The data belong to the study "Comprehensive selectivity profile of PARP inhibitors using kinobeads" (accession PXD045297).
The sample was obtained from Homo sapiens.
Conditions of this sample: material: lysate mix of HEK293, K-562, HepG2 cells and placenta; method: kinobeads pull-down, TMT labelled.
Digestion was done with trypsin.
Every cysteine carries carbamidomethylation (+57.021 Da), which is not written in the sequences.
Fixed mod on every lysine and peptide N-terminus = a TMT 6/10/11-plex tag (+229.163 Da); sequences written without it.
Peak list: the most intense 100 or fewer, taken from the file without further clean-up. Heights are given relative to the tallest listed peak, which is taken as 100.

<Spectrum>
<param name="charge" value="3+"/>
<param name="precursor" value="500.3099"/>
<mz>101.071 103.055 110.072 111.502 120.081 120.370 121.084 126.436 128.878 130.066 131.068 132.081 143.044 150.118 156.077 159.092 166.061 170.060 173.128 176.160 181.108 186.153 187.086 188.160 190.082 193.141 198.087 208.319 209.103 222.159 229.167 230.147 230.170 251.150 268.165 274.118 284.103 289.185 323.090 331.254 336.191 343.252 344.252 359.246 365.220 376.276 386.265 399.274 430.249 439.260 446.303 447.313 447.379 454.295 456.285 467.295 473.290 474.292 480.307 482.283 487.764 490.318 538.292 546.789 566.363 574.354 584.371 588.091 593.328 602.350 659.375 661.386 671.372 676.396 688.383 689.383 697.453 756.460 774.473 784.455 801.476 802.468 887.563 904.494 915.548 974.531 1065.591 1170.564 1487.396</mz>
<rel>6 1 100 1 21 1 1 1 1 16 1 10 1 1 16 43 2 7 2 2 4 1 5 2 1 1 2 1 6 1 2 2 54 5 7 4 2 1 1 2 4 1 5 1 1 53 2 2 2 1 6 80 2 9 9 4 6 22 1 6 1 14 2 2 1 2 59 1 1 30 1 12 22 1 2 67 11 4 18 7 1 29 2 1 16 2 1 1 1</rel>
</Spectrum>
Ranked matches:
* PFQSIIHAK (very high, 99%)
Molecular formula: C65[13C]8H117N15[15N]2O16
Precursor error: +0.4 ppm
Source protein: Mitogen-activated protein kinase 14 (MAPK14, Q16539)
Residues whose order the peaks leave open: P1-F2
Peak assignments: y1+ at 376.28 | y2+ at 447.31 | y3+ at 584.37 | y4+ at 697.45 | b2+ at 474.29 | b3+ at 602.35 | b4+ at 689.38 | b5+ at 802.47 | b6+ at 915.55 | y1-NH3+ at 359.25 | y3-H2O+ at 566.36 | b2-H2O+ at 456.29 | b4-H2O+ at 671.37 | b5-H2O+ at 784.46 | a3+ at 574.35 | a4+ at 661.39 | a5+ at 774.47 | internal HA-CO at 181.11 | internal HA at 209.10 | internal IH at 251.15 | imm. Q at 101.07 | imm. H at 110.07 | imm. F at 120.08 | cleaved tag at 230.17 | imm. F isotope at 121.08